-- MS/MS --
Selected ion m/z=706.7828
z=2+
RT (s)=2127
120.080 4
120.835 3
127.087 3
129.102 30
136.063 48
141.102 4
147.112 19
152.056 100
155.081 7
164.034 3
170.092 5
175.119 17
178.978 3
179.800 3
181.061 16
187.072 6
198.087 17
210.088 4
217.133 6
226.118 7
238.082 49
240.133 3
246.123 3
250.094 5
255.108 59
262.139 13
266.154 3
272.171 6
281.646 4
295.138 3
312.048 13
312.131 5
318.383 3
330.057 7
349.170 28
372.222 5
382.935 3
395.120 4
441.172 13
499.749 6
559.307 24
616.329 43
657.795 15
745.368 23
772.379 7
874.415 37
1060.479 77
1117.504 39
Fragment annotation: y1 at 147.112; y2 at 262.139; y3 at 349.170; y5 at 559.307; y6 at 616.329; y7 at 745.368; y8 at 874.415; y10 at 1060.479; y11 at 1117.504; y1-H2O at 129.102; b2-H3PO4 at 198.087; b3-H3PO4 at 255.108; b4-H3PO4 at 312.131; b5-H3PO4 at 441.172; parent-H3PO4++ at 657.795; internal GP-CO at 127.087; internal GP at 155.081; internal GE at 187.072
Candidates:
1) S(ph)QGGEEEGPLSDK (very strong, 99%)
Theoretical neutral mass: 1411.5504 Da
Error: +0.4 ppm
Source protein: Repressor of RNA polymerase III transcription MAF1 homolog (MAF1, Q9H063)
Observed mass: 1411.551 Da
Residues the ladder does not order: S1-Q2, G4-E5, P9-L10

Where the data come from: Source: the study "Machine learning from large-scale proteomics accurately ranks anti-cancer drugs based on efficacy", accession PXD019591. Origin (species): Homo sapiens. The enzyme used for digestion was trypsin. Acquisition was done on Q Exactive Plus.